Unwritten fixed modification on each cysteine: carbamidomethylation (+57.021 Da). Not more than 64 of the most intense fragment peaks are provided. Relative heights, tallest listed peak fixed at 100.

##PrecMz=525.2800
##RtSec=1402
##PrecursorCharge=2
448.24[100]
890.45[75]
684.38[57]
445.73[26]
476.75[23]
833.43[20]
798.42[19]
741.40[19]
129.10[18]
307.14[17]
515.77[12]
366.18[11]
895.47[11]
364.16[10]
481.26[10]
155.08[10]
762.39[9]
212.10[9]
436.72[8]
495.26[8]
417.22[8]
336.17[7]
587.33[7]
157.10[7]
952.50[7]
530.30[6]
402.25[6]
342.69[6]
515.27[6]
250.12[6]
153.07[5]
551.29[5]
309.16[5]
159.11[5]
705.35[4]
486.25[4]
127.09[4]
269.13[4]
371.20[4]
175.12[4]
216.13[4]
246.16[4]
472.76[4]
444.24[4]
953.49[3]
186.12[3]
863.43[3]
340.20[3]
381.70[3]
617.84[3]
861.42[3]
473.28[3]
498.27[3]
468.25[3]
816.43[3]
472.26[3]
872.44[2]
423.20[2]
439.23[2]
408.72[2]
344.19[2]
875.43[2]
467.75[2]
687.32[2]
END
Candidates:
- PGPGGPGGAGVAR	99%
PTMs: none
Precursor error: +3.9 ppm
Explained intensity: 54%
Taxon: Homo sapiens
Measured neutral mass: 1048.545 Da
Order taken from the database: G10-V11
Peak labels:
a2	127.09
internal-GV-CO	129.10
b2	155.08
internal-GV	157.10
y1	175.12
internal-GPG	212.10
y2	246.16
internal-GPGG	269.13
b4	309.16
y8^2	342.69
b5	366.18
y9^2	371.20
y4	402.25
internal-PGGPGG	423.20
internal-PGGAGV	439.23
y11^2	448.24
y5	473.28
y12^2	476.75
y6	530.30
y7	587.33
y8	684.38
b10-H2O	687.32
y9	741.40
y10	798.42
b12	875.43
y11	895.47
y12	952.50

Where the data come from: Taxonomy: Homo sapiens. Ion dissociation was performed by HCD.